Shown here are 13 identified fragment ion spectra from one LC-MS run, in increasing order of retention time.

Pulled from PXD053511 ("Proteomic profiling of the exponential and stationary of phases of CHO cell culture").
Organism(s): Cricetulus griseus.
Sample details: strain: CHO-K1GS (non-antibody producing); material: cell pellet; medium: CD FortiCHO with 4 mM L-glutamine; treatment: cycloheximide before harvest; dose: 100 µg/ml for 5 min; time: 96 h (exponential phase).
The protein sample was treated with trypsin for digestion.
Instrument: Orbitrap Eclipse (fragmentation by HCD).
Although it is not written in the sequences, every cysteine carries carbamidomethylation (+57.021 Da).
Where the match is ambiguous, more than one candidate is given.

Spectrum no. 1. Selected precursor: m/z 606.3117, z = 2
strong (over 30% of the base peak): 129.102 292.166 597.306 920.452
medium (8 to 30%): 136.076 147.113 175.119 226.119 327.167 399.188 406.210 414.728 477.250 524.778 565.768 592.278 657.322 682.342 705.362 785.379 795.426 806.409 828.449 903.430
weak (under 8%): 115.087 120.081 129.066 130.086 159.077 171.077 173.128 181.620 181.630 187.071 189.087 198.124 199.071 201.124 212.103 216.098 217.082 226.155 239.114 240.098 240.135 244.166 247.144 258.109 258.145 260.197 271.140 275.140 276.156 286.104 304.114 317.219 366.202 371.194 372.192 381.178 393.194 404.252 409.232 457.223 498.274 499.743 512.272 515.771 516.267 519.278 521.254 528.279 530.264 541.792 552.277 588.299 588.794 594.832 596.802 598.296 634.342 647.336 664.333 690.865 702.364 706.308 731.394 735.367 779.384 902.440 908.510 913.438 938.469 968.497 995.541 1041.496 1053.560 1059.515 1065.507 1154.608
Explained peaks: y(8) (920.452), y(1)-H2O (129.102), prec-H2O^2 (597.306), b(2) (292.166), y(9)^2 (524.778), y(7) (806.409), y(4) (477.250), immonium Y (136.076), y(1) (147.113), y(8)-NH3 (903.430), y(5) (592.278), b(3) (406.210), y(6) (705.362), b(2)-NH3 (275.140), y(1)-NH3 (130.086), y(9)-NH3^2 (516.267), y(8)-H2O (902.440), b(6) (735.367), b(9) (1065.507), y(3) (317.219), y(2) (260.197), y(9)-H2O^2 (515.771), internal-NT (216.098)
Putative peptide: YKNTLDCGLK [very strong]
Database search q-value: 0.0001
Likely interfering peptide: LREEEQQQPQTPQPPPQPHR (4+), giving y(1) (175.119), y(3) (409.232), b(4) (528.279), y(5) (634.342), b(5) (657.322), y(6) (731.394), b(6) (785.379), y(7) (828.449), b(7) (913.438), b(8) (1041.496), y(9) (1053.560), y(10) (1154.608)

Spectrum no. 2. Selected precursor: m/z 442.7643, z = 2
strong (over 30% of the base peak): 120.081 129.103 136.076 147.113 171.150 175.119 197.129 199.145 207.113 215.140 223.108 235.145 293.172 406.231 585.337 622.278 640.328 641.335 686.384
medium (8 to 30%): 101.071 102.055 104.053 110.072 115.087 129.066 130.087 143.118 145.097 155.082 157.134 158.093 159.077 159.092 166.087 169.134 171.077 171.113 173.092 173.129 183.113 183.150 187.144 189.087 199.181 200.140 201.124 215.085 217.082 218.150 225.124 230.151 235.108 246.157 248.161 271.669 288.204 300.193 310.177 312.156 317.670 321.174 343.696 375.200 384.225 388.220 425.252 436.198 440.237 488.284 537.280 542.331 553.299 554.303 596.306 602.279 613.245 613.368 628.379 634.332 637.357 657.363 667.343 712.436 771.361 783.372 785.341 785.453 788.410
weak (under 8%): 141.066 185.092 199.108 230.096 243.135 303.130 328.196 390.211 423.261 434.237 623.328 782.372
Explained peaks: y(5) (585.337), y(6) (686.384), a(2) (171.150), y(1) (175.119), b(2) (199.145), y(5)^2 (293.172), y(2) (246.157), immonium E (102.055), y(6)^2 (343.696), y(4) (488.284), y(7)-H2O^2 (384.225), y(1)-NH3 (158.093), b(3) (300.193), y(3) (375.200), y(7) (785.453)
Putative peptide: VVTPLEAR [very strong]
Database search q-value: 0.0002

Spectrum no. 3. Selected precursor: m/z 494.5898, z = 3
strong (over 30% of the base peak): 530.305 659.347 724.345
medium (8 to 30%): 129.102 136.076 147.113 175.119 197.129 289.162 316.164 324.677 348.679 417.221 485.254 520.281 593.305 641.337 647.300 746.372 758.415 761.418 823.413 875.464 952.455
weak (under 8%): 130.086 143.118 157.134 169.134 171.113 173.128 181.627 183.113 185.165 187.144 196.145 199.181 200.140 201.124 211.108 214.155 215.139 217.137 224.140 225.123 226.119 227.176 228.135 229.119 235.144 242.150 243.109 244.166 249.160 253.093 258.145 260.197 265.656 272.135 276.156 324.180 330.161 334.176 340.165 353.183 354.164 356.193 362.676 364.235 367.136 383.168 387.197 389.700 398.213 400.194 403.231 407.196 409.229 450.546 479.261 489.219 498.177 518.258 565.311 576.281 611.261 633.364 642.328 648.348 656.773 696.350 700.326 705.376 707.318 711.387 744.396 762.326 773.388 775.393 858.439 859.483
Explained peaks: y(5) (659.347), b(6) (724.345), y(4) (530.305), y(3) (417.221), b(5) (593.305), y(5)-H2O (641.337), y(1) (175.119), b(8) (952.455), y(6) (758.415), y(2) (289.162), b(7) (823.413), y(3)-NH3 (400.194), a(2) (199.181), internal-VE-CO (201.124), a(6) (696.350), internal-VE (229.119), b(6)-NH3 (707.318), internal-IQ (242.150), internal-IQ-CO (214.155), y(2)-NH3 (272.135), b(3) (364.235), internal-HDNM (498.177), y(4)^2 (265.656), internal-HD (253.093), internal-VE-H2O (211.108), internal-HDN (367.136), b(2) (227.176), b(6)-NH3^2 (354.164), b(6)^2 (362.676), b(4) (479.261), a(5) (565.311), b(5)-NH3 (576.281), internal-QN (243.109)
Putative peptide: LLHDNMVEIQNR [very strong]
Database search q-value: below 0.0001
Likely interfering peptide: INQILMEK (2+), giving y(1) (147.113), b(2) (228.135), y(2) (276.156), b(3) (356.193), y(3) (407.196), y(4) (520.281), y(5) (633.364), y(6) (761.418), y(7) (875.464)

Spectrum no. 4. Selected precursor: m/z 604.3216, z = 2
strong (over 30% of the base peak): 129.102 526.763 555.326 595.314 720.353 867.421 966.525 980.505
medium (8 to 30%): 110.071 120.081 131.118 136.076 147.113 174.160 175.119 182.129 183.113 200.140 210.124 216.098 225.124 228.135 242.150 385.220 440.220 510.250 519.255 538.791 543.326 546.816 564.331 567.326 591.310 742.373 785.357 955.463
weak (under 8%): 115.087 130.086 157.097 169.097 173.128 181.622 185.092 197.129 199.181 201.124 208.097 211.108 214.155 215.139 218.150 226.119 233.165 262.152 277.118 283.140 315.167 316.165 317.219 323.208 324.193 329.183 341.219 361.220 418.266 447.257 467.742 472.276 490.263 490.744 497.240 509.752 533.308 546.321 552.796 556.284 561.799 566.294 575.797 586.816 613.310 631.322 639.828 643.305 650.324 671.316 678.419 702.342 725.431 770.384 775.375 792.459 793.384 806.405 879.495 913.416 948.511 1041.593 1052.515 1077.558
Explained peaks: prec-H2O^2 (595.314), y(8) (980.505), y(7) (867.421), y(6) (720.353), a(2) (200.140), y(5) (591.310), immonium F (120.081), y(1) (175.119), b(2) (228.135), b(2)-H2O (210.124), b(3)-NH3 (324.193), b(3)-H2O (323.208), b(3) (341.219), y(4) (490.263), y(6)-H2O (702.342), y(2) (262.152), b(2)-NH3 (211.108), y(3) (361.220)
Putative peptide: QVLFETEVSR [very strong]
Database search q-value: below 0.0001
Likely interfering peptide: LQSSNIFTVAK (2+), giving y(1) (147.113), y(2) (218.150), b(2) (242.150), y(3) (317.219), b(3) (329.183), y(4) (418.266), y(6) (678.419), y(7) (792.459), y(8) (879.495), y(9) (966.525)

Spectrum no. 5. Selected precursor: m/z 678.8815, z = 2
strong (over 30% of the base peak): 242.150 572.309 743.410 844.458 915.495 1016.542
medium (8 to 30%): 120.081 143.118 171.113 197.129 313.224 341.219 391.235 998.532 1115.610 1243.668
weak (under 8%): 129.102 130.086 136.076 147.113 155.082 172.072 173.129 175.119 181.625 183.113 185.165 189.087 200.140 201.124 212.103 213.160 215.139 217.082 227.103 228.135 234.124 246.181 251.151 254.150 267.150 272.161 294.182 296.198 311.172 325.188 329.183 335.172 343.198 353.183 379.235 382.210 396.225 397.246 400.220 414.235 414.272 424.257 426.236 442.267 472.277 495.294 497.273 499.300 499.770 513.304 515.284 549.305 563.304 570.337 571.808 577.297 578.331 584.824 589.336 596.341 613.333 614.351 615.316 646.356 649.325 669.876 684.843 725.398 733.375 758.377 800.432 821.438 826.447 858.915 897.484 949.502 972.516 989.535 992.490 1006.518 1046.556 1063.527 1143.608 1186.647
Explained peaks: y(10) (1016.542), y(7) (743.410), b(3) (242.150), y(9) (915.495), y(5)-NH3 (572.309), y(8) (844.458), b(2) (171.113), a(4) (313.224), y(11) (1115.610), y(3) (391.235), immonium F (120.081), b(4) (341.219), y(10)-H2O (998.532), a(2) (143.118), y(13) (1243.668), y(6) (646.356), y(1) (147.113), internal-GAV (228.135), y(1)-H2O (129.102), b(5)-H2O (424.257), b(7)-H2O (596.341), prec-H2O^2 (669.876), internal-AVTA (343.198), y(7)-H2O (725.398), internal-VT (201.124), internal-AVT (272.161), b(5) (442.267), b(6)-H2O (495.294), internal-AVT-H2O (254.150), y(9)-H2O (897.484), y(8)-H2O (826.447), y(5) (589.336), y(12) (1186.647), b(6) (513.304), y(13)-H2O^2 (613.333), internal-GAVT (329.183), internal-TPGP (353.183), y(11)-H2O^2 (549.305), y(1)-NH3 (130.086), b(7) (614.351), internal-VT-H2O (183.113), y(12)-H2O^2 (584.824), y(10)-H2O^2 (499.770), internal-VT-CO (173.129), internal-PG (155.082), a(5) (414.272), y(2) (294.182)
Putative peptide: LGAVTATPGPTPFK [very strong]
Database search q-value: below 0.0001

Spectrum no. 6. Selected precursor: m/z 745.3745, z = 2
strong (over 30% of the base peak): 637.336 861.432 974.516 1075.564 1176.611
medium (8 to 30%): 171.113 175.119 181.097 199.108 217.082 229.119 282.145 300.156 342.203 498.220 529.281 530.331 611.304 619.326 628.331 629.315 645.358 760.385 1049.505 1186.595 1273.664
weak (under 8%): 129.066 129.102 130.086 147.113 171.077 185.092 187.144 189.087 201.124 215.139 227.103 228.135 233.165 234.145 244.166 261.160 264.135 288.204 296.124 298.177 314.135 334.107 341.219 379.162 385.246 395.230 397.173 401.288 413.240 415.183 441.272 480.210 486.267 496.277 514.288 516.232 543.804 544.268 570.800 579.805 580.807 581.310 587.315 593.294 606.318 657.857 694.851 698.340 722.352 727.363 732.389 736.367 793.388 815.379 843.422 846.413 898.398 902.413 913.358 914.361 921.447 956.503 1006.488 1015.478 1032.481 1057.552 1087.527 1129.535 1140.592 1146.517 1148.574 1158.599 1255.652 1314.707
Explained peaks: y(11)^2 (637.336), y(7) (861.432), y(9) (1075.564), y(8) (974.516), y(10) (1176.611), y(6) (760.385), internal-PT (199.108), y(11) (1273.664), internal-PTT-H2O (282.145), y(5)-NH3 (628.331), y(5) (645.358), y(9)-H2O^2 (529.281), internal-PT-CO (171.113), y(4) (530.331), b(2) (217.082), y(1) (175.119), internal-PTT (300.156), b(6)-H2O (611.304), b(6) (629.315), internal-PT-H2O (181.097), b(5)-H2O (498.220), a(2) (189.087), internal-PTTL (413.240), b(4)-H2O (397.173), y(9)-H2O (1057.552), y(2) (288.204), b(4) (415.183), b(3) (314.135), internal-TL (215.139), y(3) (401.288), y(10)-H2O (1158.599), prec-H2O^2 (736.367), b(5) (516.232), y(11)-H2O (1255.652), y(7)-H2O (843.422), internal-PTTLT (514.288), internal-TL-CO (187.144), b(3)-H2O (296.124), y(8)-H2O (956.503), y(12)^2 (694.851), y(10)-H2O^2 (579.805)
Putative peptide: TDPTTLTDDEIIR [very strong]
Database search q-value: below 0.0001
Likely interfering peptide: DLLVQQASQCLSK (2+), giving y(1) (147.113), b(2) (229.119), y(2) (234.145), b(3) (342.203), b(4) (441.272), y(6) (722.352), y(7) (793.388), y(8) (921.447), y(9) (1049.505), y(10) (1148.574)

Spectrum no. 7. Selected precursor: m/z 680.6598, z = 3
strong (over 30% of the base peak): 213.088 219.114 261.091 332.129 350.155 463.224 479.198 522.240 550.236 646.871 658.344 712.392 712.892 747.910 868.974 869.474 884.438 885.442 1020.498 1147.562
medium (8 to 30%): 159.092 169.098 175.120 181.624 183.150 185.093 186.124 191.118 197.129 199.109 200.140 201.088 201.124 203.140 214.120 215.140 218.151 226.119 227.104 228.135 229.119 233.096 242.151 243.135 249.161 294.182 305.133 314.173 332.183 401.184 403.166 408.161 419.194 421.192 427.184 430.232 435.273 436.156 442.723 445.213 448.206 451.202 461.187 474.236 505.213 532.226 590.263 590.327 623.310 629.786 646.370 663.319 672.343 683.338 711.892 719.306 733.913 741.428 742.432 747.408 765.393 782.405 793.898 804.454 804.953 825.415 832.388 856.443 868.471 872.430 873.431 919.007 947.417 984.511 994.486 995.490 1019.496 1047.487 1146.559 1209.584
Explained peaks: y(6) (719.306), y(4) (430.232), y(8) (947.417), y(2)-NH3 (201.124), y(5) (590.263), y(7) (832.388), b(8) (782.405), y(11)^2 (629.786), a(3) (214.120), y(2)-H2O (200.140), y(2) (218.151), b(10) M+1 (995.490), b(10) (994.486), b(7) (683.338)
Putative peptide: GPSVNVEVPDVDLECPDAK [strong]
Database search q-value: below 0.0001

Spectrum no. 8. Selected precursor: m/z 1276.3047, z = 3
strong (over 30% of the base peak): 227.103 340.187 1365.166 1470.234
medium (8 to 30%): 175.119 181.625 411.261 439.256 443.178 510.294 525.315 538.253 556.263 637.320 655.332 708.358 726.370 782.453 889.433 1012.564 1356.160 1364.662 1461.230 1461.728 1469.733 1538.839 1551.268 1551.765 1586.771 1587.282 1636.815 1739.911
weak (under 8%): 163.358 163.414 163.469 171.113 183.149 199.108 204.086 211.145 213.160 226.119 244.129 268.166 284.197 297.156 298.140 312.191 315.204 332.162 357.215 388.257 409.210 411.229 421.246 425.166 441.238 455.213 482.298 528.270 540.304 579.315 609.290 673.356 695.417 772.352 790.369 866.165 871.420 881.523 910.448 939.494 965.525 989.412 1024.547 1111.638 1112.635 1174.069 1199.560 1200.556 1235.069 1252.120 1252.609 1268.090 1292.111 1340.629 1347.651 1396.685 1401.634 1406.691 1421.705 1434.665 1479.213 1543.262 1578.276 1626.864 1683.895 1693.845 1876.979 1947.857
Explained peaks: internal-PEL (340.187), b(15)-H2O (1551.765), y(29)^2 (1469.733), b(5) (556.263), y(27)^2 (1364.662), b(6) (655.332), y(7) (782.453), y(29)-NH3^2 M+1 (1461.728), b(7) (726.370), b(4) (443.178), y(4) (525.315), b(7)-H2O (708.358), y(15) (1538.839), y(18) (1739.911), internal-PELV (439.256), internal-PELVA (510.294), y(27)-NH3^2 (1356.160), y(30)^2 (1551.268), b(6)-H2O (637.320), y(9) (1012.564), b(5)-H2O (538.253), y(29)-NH3^2 (1461.230), b(8) (889.433), b(8)-H2O (871.420), y(8) (881.523), y(19) (1876.979), y(6) (695.417), internal-PELVAY (673.356), internal-PQA (297.156), y(3) (388.257), y(10) M+1 (1112.635), y(31)-NH3^2 (1578.276), internal-LVA (284.197), internal-GSV-H2O (226.119), a(5) (528.270), internal-GSV (244.129), y(10) (1111.638), internal-AYP (332.162), b(4)-H2O (425.166), internal-TPEL (441.238), y(25)^2 (1252.120), internal-VSGL (357.215)
Putative peptide: DTPELVAYPLPQASSSYMHGGSPSGSVVMVSGLHQLK [strong]
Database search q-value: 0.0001

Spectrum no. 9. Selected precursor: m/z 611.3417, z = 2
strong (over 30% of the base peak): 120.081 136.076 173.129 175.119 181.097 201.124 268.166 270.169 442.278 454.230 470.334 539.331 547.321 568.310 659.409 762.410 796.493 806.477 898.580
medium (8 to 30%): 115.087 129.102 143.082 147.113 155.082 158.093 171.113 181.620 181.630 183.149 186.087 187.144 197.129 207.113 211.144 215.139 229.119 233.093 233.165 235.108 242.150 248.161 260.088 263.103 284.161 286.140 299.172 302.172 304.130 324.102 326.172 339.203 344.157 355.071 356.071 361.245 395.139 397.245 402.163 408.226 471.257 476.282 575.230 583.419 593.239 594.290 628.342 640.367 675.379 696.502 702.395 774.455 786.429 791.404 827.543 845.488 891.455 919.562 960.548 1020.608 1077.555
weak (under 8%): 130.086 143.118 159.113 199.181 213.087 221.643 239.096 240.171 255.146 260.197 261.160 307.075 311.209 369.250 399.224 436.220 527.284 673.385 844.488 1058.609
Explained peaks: immonium Y (136.076), y(8) (898.580), y(4) (470.334), b(2) (324.102), y(7) (827.543), y(1)-H2O (129.102), y(1) (147.113), y(6) (696.502), b(3) (395.139), y(5) (583.419), y(1)-NH3 (130.086), y(2) (260.197), y(9) (1058.609)
Putative peptide: YCAMLLPLLK [very strong]
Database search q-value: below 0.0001
Likely interfering peptide: SLTLFGQLLTK (2+), giving b(2) (201.124), y(2) (248.161), b(3) (302.172), y(3) (361.245), y(6) (659.409), y(7) (806.477), y(8) (919.562), y(9) (1020.608)

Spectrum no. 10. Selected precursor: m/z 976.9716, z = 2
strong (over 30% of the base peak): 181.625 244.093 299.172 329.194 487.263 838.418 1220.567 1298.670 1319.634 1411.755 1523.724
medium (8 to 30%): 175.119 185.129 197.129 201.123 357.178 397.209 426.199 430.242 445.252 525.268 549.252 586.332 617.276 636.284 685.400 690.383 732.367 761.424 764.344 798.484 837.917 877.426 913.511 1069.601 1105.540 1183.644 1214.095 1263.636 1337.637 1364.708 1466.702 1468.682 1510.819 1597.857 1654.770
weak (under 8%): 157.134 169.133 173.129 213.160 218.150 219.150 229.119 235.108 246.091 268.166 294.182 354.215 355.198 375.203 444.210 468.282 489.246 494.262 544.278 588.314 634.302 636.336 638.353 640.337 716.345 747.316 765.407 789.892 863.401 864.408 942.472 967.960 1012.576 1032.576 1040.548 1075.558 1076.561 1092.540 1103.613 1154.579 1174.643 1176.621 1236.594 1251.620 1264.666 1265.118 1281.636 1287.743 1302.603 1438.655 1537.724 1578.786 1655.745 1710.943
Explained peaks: y(11) (1220.567), y(14) (1523.724), b(3) (299.172), y(12) (1319.634), y(8) (877.426), y(6) (636.284), y(13) (1466.702), y(7) (764.344), y(10) (1105.540), b(2) (185.129), y(5) (549.252), y(2)-NH3 (201.123), b(6)-NH3 (617.276), y(15) (1654.770), b(6) (634.302), y(4)-H2O (444.210), a(2) (157.134), b(7)-NH3 (716.345), y(7)-NH3 (747.316), y(12)-NH3 (1302.603), prec-H2O^2 (967.960), y(2) (218.150)
Putative peptide: ALNMGFVDEVLQSSDEAK [very strong]
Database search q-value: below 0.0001
Likely interfering peptide: DQLSVLDNGVDIVVGTPGR (2+), giving y(1) (175.119), b(2) (244.093), y(3) (329.194), b(3) (357.178), y(4) (430.242), y(5) (487.263), y(6) (586.332), y(7) (685.400), y(8) (798.484), y(9) (913.511), y(10) (1012.576), y(11) (1069.601), y(12) (1183.644), y(13) (1298.670), y(14) (1411.755), y(15) (1510.819), y(16) (1597.857), y(17) (1710.943)

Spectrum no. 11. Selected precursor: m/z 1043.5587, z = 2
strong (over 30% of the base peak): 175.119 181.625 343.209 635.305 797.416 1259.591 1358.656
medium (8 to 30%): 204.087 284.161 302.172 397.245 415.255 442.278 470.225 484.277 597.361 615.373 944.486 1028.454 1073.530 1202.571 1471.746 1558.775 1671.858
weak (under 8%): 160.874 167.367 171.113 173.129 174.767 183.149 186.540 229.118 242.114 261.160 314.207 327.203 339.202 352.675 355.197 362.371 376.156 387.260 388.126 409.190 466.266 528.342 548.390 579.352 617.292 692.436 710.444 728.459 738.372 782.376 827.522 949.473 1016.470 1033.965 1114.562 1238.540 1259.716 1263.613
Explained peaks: y(11) (1259.591), y(1) (175.119), y(12) (1358.656), y(7) (797.416), y(3) (343.209), y(8) (944.486), y(14) (1558.775), y(15) (1671.858), y(9) (1073.530), b(6)-H2O (597.361), b(3)-H2O (284.161), b(4) (415.255), y(13) (1471.746), y(10) (1202.571), b(3) (302.172), y(4) (442.278), b(6) (615.373), b(4)-H2O (397.245), b(7)-H2O (710.444), b(8) (827.522), internal-SLI (314.207), a(4) (387.260), b(5) (528.342), b(7) (728.459), internal-EV (229.118)
Putative peptide: TSLILSLVGEEFPEEVPAR [very strong]
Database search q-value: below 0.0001

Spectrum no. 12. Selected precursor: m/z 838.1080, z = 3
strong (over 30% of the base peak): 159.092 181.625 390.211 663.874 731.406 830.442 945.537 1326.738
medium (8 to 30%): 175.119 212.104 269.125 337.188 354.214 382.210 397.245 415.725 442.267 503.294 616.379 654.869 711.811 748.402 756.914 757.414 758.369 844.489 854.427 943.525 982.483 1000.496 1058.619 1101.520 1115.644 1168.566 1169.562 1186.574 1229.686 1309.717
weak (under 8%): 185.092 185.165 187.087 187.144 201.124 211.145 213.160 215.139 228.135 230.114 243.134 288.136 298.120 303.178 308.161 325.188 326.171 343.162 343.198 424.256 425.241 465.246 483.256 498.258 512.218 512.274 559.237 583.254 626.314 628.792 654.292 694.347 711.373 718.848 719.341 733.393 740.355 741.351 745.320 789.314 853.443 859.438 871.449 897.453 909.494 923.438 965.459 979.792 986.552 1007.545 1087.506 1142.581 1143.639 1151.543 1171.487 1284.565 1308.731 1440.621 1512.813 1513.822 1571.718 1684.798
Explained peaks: y(8) (945.537), y(12) (1326.738), immonium W (159.092), y(12)^2 (663.874), y(6) (731.406), y(3) (390.211), y(7) (844.489), y(10) (1115.644), y(5) (616.379), b(9) (1000.496), y(13)^2 M+1 (757.414), internal-PNG (269.125), y(11) (1229.686), y(13)^2 (756.914), y(1) (175.119), b(8)-NH3 (854.427), b(2)-H2O (212.104), y(4) (503.294), y(12)-H2O^2 (654.869), y(12)-NH3 (1309.717), b(9)-H2O (982.483), b(7) (758.369), b(10) (1186.574), b(10)-H2O M+1 (1169.562), internal-PNGI (382.210), b(10)-H2O (1168.566), y(9) (1058.619), y(13)-NH3^2 (748.402), b(4) (442.267), b(3) (343.198), b(4)-NH3 (425.241), b(2) (230.114), internal-LS (201.124), y(12)-H2O (1308.731), b(8) (871.449), y(2) (303.178), internal-LV (213.160), b(3)-H2O (325.188), y(13) M+1 (1513.822), y(13) (1512.813), internal-PNGIT (483.256), b(6)-H2O (626.314), internal-TL-CO (187.144), b(8)-H2O (853.443), b(4)-H2O (424.256), b(3)-NH3 (326.171), internal-NI (228.135), b(7)-H2O (740.355), internal-LV-CO (185.165), internal-IE (243.134), b(5)-NH3 (512.274), internal-TL (215.139), internal-DNI (343.162)
Putative peptide: QTLVSDNIEWPNGITLDLLSQR [very strong]
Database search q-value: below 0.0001
Likely interfering peptide: ASDGETWHVMGLSSLLPSLEAWK (3+), giving y(6) (733.393), y(7) (830.442), y(8) (943.525), y(10) (1143.639), b(11) (1171.487), b(12) (1284.565), b(15) (1571.718), b(16) (1684.798)

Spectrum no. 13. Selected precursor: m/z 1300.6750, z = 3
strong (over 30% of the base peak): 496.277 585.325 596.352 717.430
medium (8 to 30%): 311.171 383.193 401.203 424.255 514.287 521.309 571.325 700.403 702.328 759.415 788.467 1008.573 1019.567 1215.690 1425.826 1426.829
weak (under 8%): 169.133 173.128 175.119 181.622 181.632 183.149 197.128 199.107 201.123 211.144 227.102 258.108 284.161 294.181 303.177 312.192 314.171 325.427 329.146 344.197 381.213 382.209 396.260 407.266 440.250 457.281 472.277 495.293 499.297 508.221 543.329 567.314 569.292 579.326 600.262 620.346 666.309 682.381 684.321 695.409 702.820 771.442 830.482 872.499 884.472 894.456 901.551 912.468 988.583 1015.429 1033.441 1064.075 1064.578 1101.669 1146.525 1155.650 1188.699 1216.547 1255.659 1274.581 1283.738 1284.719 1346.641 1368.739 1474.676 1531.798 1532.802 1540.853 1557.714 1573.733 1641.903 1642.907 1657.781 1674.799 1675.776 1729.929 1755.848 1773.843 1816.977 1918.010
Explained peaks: y(5) (596.352), y(12) M+1 (1426.829), y(12) (1425.826), y(10) (1215.690), y(6) (759.415), y(8) (1019.567), y(7) (872.499), y(1) (175.119), internal-PLT (312.192), y(13) (1540.853), y(5)-NH3 (579.326), y(19)^2 M+1 (1064.578), internal-PVF (344.197), internal-PVSSND (600.262), internal-PPV (294.181), internal-PLPV (407.266), y(4) (499.297), y(2) (303.177), internal-LPVF (457.281), y(14) M+1 (1642.907), b(18) (1773.843), b(18)-H2O (1755.848), a(2) (173.128), internal-QEA (329.146), y(19)^2 (1064.075), y(14) (1641.903), b(14) (1346.641), b(2) (201.123), internal-PVS (284.161), internal-PVFLY (620.346)
Putative peptide: TVPVSSNDTSSSALQEAVPLTSSTDPLPVFLYPPVQR [strong]
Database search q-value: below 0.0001